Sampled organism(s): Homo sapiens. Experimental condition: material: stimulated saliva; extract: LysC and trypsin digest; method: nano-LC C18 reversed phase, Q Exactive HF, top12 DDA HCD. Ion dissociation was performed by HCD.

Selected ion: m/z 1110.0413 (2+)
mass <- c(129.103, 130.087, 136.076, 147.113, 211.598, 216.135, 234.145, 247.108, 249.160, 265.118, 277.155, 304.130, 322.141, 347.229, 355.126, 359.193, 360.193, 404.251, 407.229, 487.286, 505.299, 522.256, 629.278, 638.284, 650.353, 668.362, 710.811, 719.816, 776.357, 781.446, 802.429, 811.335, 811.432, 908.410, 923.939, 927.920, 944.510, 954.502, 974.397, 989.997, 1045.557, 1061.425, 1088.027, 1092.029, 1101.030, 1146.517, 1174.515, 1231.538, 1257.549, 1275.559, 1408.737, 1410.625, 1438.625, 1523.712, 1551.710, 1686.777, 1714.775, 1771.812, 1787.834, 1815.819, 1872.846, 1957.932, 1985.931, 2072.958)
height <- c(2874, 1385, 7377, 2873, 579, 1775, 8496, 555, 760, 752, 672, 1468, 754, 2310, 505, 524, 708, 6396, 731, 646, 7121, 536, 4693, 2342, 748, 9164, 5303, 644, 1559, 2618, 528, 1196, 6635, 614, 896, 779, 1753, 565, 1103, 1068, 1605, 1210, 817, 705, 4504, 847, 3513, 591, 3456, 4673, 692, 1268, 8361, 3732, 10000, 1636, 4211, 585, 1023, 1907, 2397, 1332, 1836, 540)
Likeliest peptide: (-17.03)-QENQDGRYSLTYIYTGLSK, 99%
Modifications: cyclisation to pyroglutamate on the N-terminus
Formula: C98H147N25O34
Calculated mass: 2218.0542 Da
Intensity explained: 96%
Bond coverage: 15 of 18
Protein: Zinc-alpha-2-glycoprotein (AZGP1, P25311)
Protein's organism: Homo sapiens
Observed mass: 2218.068 Da
Residues whose order the peaks leave open: Q1-E2, Q4-D5, G6-R7
Interpreted peaks: 129.103 y(1)-H2O | 130.087 y(1)-NH3 | 136.076 imm(Y) | 147.113 y(1) | 216.135 y(2)-H2O | 234.145 y(2) | 247.108 int(TY-H2O) | 249.160 int(YI-CO) | 265.118 int(TY) | 277.155 int(YI) | 304.130 int(YTG-H2O) | 322.141 int(YTG) | 347.229 y(3) | 355.126 b(3) | 359.193 int(TGLS) | 404.251 y(4) | 487.286 y(5)-H2O | 505.299 y(5) | 629.278 b(11)-H2O++ | 638.284 b(11)++ | 650.353 y(6)-H2O | 668.362 y(6) | 710.811 b(12)-H2O++ | 719.816 b(12)++ | 776.357 b(13)++ | 781.446 y(7) | 802.429 y(14)-H2O++ | 811.335 b(7) | 811.432 y(14)++ | 908.410 b(15)++ | 927.920 b(16)-H2O++ | 944.510 y(8) | 974.397 b(8) | 989.997 y(17)++ | 1045.557 y(9) | 1061.425 b(9) | 1101.030 parent-H2O++ | 1146.517 a(10) | 1174.515 b(10) | 1257.549 b(11)-H2O | 1275.559 b(11) | 1408.737 y(12) | 1410.625 a(12) | 1438.625 b(12) | 1523.712 a(13) | 1551.710 b(13) | 1686.777 a(14) | 1714.775 b(14) | 1787.834 a(15) | 1815.819 b(15) | 1872.846 b(16) | 1957.932 a(17) | 1985.931 b(17) | 2072.958 b(18)